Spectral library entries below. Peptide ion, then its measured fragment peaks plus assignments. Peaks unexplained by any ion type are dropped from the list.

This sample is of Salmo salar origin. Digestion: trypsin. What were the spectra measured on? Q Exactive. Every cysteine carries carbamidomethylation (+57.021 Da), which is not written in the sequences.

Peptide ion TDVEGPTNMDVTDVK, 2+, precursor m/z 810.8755
- 189.087: 363 (a2)
- 217.082: 1000 (b2)
- 246.182: 616 (y2)
- 316.150: 497 (b3)
- 676.350: 402 (y6)
- 921.436: 148 (y8)
- 1119.537: 495 (y10)
Confidence: very high, 99%

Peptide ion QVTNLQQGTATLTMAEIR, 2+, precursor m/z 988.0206
- 216.097: 396 (internal-TN)
- 288.202: 323 (y2)
- 329.182: 314 (b3)
- 426.200: 297 (b4-NH3)
- 443.221: 63 (b4)
- 488.280: 198 (y4)
- 556.311: 54 (b5)
- 619.324: 196 (y5)
- 720.373: 436 (y6)
- 833.448: 486 (y7)
- 934.498: 264 (y8)
- 970.504: 76 (b9)
- 979.014: 204 (precursor-H2O(2+))
- 1005.537: 299 (y9)
- 1106.583: 194 (y10)
- 1163.608: 1000 (y11)
- 1273.669: 76 (y12-H2O)
- 1274.654: 175 (y12-NH3)
- 1291.674: 744 (y12)
- 1401.722: 87 (y13-H2O)
- 1402.696: 226 (y13-NH3)
- 1419.735: 562 (y13)
- 1532.828: 107 (y14)
- 1646.843: 205 (y15)
Confidence: very high, 99%

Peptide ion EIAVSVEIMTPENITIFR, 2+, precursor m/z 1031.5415
- 175.119: 227 (y1)
- 215.138: 241 (a2)
- 243.135: 226 (b2)
- 296.160: 115 (b3-H2O)
- 314.172: 191 (b3)
- 482.261: 229 (b5-H2O)
- 989.539: 1000 (y8)
- 1090.584: 765 (y9)
- 1221.635: 979 (y10)
- 1334.705: 260 (y11)
- 1463.754: 711 (y12)
- 1649.861: 269 (y14)
Confidence: high, 90%